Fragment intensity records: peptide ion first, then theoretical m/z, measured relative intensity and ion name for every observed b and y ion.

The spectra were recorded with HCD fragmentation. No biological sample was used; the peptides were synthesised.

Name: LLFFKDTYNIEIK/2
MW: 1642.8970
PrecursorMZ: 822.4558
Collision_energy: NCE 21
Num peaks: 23
147.113 23 y1
227.175 26 b2
260.197 51 y2
374.244 30 b3
389.239 11 y3
521.312 13 b4
628.340 6 b10++
635.838 18 y10++
649.407 10 b5
692.861 15 b11++
709.372 100 y11++
749.403 8 b12++
764.434 16 b6
765.914 11 y12++
779.430 9 y6
865.482 7 b7
880.477 15 y7
995.504 59 y8
1123.599 35 y9
1255.672 9 b10
1270.668 23 y10
1384.715 31 b11
1417.736 12 y11

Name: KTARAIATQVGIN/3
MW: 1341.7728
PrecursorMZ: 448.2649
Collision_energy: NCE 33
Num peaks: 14
133.061 86 y1
246.145 3 y2
321.208 2 b6++
356.727 6 b7++
407.251 19 b8++
457.288 16 b4
471.280 100 b9++
520.814 14 b10++
549.325 27 b11++
641.409 5 b6
712.446 7 b7
813.494 8 b8
941.553 15 b9
1097.643 10 b11

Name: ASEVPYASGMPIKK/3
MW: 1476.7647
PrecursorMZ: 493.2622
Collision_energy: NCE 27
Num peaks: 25
147.113 3 y1
159.076 12 b2
243.176 2 y4++
275.208 2 y2
288.119 10 b3
337.207 1 y6++
380.723 3 y7++
387.187 3 b4
388.292 1 y3
416.241 2 y8++
484.240 2 b5
485.345 9 y4
497.773 3 y9++
546.299 100 y10++
595.834 20 y11++
616.385 1 y5
647.304 2 b6
660.355 10 y12++
673.407 5 y6
703.871 9 y13++
760.439 11 y7
831.476 15 y8
862.394 1 b9
994.539 6 y9
1091.592 13 y10

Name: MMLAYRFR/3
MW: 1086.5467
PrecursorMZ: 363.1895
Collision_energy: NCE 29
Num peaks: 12
175.119 12 y1
239.648 1 y3++
263.088 2 b2
321.180 5 y4++
322.187 6 y2
356.698 19 y5++
413.240 82 y6++
478.288 1 y3
478.760 100 y7++
641.352 3 y4
712.389 8 y5
825.473 2 y6

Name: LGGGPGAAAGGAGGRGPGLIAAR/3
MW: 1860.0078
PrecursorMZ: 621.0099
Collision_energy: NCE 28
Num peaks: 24
171.113 9 b2
175.119 3 y1
228.134 4 b3
285.156 12 b4
382.208 2 b5
439.230 2 b6
510.267 10 b7
512.804 4 y11++
548.323 2 y12++
554.286 2 b15++
576.833 9 y13++
581.304 6 b8
605.344 46 y14++
640.863 64 y15++
652.341 3 b9
676.381 100 y16++
711.900 24 y17++
740.411 33 y18++
754.457 1 y8
766.384 6 b11
788.937 53 y19++
817.448 7 y20++
845.958 17 y21++
874.469 34 y22++

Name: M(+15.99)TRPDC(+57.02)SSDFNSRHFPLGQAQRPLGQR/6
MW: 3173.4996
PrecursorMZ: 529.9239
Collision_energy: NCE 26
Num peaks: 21
175.119 5 y1
203.099 1 b3++
309.182 2 y8+++
360.199 2 y3
363.722 1 y6++
370.876 1 y10+++
389.155 2 b6++
405.191 2 b3
427.751 7 y7++
440.921 39 y12+++
463.270 29 y8++
489.944 5 y13+++
502.244 3 b4
555.810 100 y10++
569.904 11 b14+++
616.675 3 y16+++
618.926 9 b15+++
660.878 32 y12++
742.054 4 y19+++
785.822 4 b13++
854.352 7 b14++

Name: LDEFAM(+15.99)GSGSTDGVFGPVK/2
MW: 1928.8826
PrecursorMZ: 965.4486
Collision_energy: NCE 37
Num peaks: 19
147.113 24 y1
229.118 91 b2
246.181 5 y2
343.234 47 y3
358.161 59 b3
400.255 100 y4
505.229 7 b4
547.324 97 y5
576.266 7 b5
646.392 10 y6
703.414 50 y7
818.441 13 y8
919.488 13 y9
1006.520 9 y10
1063.542 24 y11
1150.574 10 y12
1207.595 34 y13
1354.631 4 y14
1425.668 3 y15